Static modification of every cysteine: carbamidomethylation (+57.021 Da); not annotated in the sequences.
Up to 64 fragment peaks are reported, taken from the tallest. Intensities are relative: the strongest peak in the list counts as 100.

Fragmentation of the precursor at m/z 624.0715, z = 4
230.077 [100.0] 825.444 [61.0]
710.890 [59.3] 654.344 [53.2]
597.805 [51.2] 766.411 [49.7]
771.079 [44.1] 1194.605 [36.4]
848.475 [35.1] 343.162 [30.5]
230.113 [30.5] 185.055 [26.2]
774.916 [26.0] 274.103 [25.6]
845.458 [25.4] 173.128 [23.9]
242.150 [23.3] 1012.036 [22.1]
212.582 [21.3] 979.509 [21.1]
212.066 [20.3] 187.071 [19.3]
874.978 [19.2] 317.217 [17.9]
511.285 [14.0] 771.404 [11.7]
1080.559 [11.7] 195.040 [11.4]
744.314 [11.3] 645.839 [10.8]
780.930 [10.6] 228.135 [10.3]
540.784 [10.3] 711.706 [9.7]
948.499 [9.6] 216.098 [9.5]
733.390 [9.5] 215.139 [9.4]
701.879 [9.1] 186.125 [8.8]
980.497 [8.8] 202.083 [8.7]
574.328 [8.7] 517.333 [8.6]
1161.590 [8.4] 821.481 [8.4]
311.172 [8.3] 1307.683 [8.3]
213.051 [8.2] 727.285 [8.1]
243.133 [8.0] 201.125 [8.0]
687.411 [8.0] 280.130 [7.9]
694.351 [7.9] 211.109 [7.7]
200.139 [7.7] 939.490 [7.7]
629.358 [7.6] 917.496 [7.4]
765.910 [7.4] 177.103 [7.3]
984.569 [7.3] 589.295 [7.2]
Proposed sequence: DNLQSGEVTQLLNTMGHHTVGLK picked at isotope +1
Est. probability: 90%
Theoretical neutral mass: 2491.2489 Da
Matched intensity: 71%
Backbone bonds with an ion: 14 of 22
Protein: Neuroblast differentiation-associated protein AHNAK (AHNAK, Q09666)
Peaks accounted for:
230.077 [100.0] [b2] 825.444 [61.0] [y15(2+)]
710.890 [59.3] [y13(2+)] 654.344 [53.2] [y12(2+)]
597.805 [51.2] [y11(2+)] 766.411 [49.7] [y14-NH3(2+)]
771.079 [44.1] [none] 1194.605 [36.4] [y11]
848.475 [35.1] [y8] 343.162 [30.5] [b3]
230.113 [30.5] [internal TQ] 185.055 [26.2] [none]
774.916 [26.0] [y14(2+)] 274.103 [25.6] [internal SGE]
845.458 [25.4] [none] 173.128 [23.9] [internal VT-CO]
242.150 [23.3] [internal LQ] 1012.036 [22.1] [none]
212.582 [21.3] [none] 979.509 [21.1] [y9]
212.066 [20.3] [b2-H2O] 187.071 [19.3] [internal GE]
874.978 [19.2] [y16(2+)] 317.217 [17.9] [y3]
511.285 [14.0] [none] 771.404 [11.7] [none]
1080.559 [11.7] [y10] 195.040 [11.4] [none]
744.314 [11.3] [b7] 645.839 [10.8] [y12-NH3(2+)]
780.930 [10.6] [none] 228.135 [10.3] [internal NL]
540.784 [10.3] [y10(2+)] 711.706 [9.7] [none]
948.499 [9.6] [none] 216.098 [9.5] [internal QS]
733.390 [9.5] [none] 215.139 [9.4] [none]
701.879 [9.1] [y13-H2O(2+)] 186.125 [8.8] [none]
980.497 [8.8] [none] 202.083 [8.7] [a2]
574.328 [8.7] [none] 517.333 [8.6] [y5]
1161.590 [8.4] [none] 821.481 [8.4] [none]
311.172 [8.3] [none] 1307.683 [8.3] [y12]
213.051 [8.2] [b2-NH3] 727.285 [8.1] [b7-NH3]
243.133 [8.0] [none] 201.125 [8.0] [internal VT]
687.411 [8.0] [none] 280.130 [7.9] [none]
694.351 [7.9] [none] 211.109 [7.7] [none]
200.139 [7.7] [internal NL-CO] 939.490 [7.7] [y17(2+)]
629.358 [7.6] [none] 917.496 [7.4] [none]
765.910 [7.4] [y14-H2O(2+)] 177.103 [7.3] [none]
984.569 [7.3] [none] 589.295 [7.2] [y11-NH3(2+)]

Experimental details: The sample derives from Homo sapiens. Recorded for this sample: material: lung tissue; clinical group: adjacent non-malignant lung tissue; method: nanoLC-MS/MS, Q Exactive Plus, data-dependent, label-free. Note that fragmentation was by HCD.